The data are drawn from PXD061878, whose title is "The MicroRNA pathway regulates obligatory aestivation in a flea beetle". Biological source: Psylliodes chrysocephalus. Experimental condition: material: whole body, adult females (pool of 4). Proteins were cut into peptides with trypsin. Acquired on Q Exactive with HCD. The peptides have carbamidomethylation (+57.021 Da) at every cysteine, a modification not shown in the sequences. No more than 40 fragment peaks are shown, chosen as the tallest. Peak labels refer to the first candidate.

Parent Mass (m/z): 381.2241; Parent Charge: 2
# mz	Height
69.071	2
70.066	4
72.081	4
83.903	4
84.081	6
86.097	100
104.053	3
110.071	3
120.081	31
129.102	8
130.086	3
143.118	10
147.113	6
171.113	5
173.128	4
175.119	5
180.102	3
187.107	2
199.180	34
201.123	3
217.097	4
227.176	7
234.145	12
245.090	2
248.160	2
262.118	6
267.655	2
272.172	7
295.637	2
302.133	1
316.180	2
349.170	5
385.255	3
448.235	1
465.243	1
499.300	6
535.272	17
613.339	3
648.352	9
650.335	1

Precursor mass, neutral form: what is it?
760.434 Da, the result of (m/z minus 1.00728) times 2.

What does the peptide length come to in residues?
A total of 7 residues.

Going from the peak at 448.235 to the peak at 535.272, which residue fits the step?
The step is 87.037; serine (S) has residue mass 87.032 and matches it.

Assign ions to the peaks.
72.081 [imm. V], 84.081 [imm. K-NH3], 86.097 [imm. L/I], 129.102 [y1-H2O], 130.086 [y1-NH3], 147.113 [y1], 173.128 [LS-CO internal], 187.107 [SV internal], 199.180 [a2], 201.123 [LS internal], 227.176 [b2], 234.145 [y2], 302.133 [SVD internal], 349.170 [y3], 448.235 [y4], 535.272 [y5], 648.352 [y6]

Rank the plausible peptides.
ILSVDSK
ID confidence: 99%
Close rivals: none found